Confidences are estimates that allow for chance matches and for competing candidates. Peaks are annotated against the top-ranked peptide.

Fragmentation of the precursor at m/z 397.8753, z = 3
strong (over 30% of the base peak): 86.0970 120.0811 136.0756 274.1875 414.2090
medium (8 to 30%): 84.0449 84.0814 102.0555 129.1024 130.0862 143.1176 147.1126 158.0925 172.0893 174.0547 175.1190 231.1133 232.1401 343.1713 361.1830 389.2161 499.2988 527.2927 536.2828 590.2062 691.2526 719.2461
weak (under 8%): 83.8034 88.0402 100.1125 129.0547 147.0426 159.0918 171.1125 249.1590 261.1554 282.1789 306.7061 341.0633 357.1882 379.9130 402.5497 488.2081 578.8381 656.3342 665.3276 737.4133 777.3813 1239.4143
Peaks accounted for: 175.1190 y1 +R; 274.1875 y2 +V; 389.2161 y3 +D; 536.2828 y4 +F; 665.3276 y5 +E; 357.1882 b3 +RAE; 414.2090 b4 +G; 527.2927 b5 +I; 656.3342 b6 +E; 158.0925 y1-NH3; 499.2988 a5; 143.1176 internal-GI-CO; 171.1125 internal-GI; 84.0449 imm. E-H2O; 86.0970 imm. L/I; 88.0402 imm. D; 102.0555 imm. E; 120.0811 imm. F
Candidates, best first: {"RAEGIEFDVR": 0.99}
Precursor error: -0.3 ppm | Share of listed intensity explained: 57% | Backbone bonds with an ion: 7 of 9 | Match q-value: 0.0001 | Source protein: Iron complex outermembrane recepter protein (SAMN05444388_104265, A0A1M5MQV2) | Residues: 654-663 | Observed mass: 1190.604 Da | Order not fixed by the main ion series: R1-E3

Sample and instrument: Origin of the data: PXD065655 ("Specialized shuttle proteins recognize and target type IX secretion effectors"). In terms of species, the sample is from Flavobacterium johnsoniae. Sample details: strain: CJ1827 (streptomycin-resistant derivative of ATCC 17061); material: cell lysate; medium: Casitone Yeast Extract (CYE); extract: anti-GFP co-immunoprecipitation after DSSO cross-linking. Enzyme used for proteolysis: trypsin. Note that the instrument was Q Exactive Plus. Multiply charged fragments may be listed at their singly charged m/z, since the data were charge-deconvoluted.